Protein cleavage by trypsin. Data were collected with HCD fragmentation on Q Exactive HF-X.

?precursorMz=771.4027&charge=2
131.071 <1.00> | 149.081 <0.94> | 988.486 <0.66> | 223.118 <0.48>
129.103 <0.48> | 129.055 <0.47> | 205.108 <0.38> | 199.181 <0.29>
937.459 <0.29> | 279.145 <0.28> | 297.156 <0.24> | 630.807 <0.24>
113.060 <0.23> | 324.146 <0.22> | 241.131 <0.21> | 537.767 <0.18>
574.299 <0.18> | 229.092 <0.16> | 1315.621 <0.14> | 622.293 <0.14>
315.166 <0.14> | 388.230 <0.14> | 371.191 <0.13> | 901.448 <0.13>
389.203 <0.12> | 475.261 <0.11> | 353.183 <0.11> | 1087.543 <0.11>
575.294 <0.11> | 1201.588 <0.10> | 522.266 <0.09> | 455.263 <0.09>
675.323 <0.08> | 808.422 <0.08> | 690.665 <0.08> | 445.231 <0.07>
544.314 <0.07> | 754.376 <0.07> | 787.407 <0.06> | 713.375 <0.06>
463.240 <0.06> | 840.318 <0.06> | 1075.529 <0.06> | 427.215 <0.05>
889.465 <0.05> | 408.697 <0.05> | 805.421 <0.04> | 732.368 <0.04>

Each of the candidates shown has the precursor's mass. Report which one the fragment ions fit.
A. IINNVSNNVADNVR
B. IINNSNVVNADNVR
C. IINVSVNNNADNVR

A

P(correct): 99%
Assignments:
- y3 +NVR, 388.230
- y5 +AD, 574.299
- y7 +NV, 787.407
- y8 +N, 901.448
- y9 +S, 988.486
- y10 +V, 1087.543
- y11 +N, 1201.588
- y12 +N, 1315.621
- b4, 455.263
- a2, 199.181